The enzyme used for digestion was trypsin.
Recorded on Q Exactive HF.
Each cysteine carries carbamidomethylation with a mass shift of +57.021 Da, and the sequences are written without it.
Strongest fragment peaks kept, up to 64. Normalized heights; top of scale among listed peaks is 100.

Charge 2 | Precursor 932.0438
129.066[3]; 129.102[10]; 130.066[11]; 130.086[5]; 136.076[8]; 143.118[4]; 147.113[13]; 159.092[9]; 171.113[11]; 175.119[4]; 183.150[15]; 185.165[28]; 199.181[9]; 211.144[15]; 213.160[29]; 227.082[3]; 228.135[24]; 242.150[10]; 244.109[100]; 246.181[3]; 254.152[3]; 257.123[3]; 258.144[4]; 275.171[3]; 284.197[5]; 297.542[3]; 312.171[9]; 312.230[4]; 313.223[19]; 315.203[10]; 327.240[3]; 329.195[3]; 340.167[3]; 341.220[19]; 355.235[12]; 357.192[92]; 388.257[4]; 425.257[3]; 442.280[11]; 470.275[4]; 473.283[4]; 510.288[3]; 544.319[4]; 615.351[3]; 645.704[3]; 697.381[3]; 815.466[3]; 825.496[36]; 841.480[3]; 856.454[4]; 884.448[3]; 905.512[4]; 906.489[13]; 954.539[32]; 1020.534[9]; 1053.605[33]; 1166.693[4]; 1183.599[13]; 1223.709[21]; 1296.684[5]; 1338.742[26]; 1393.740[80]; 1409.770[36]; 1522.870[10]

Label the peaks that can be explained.
m/z 175.119: y1 +R
m/z 473.283: y4 +LQG
m/z 544.319: y5 +A
m/z 615.351: y6 +A
m/z 825.496: y8 +PL
m/z 954.539: y9 +E
m/z 1053.605: y10 +V
m/z 1166.693: y11 +L
m/z 1223.709: y12 +G
m/z 1338.742: y13 +D
m/z 1409.770: y14 +A
m/z 1522.870: y15 +I
m/z 171.113: b2 +VA
m/z 228.135: b3 +G
m/z 341.220: b4 +L
m/z 697.381: b8
m/z 143.118: a2
m/z 313.223: a4
m/z 242.150: int AGL
m/z 284.197: int GLI
m/z 355.235: int AGLI

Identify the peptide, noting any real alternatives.
VAGLIADGLVEPLAALQGR - 99%

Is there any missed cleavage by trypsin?
No.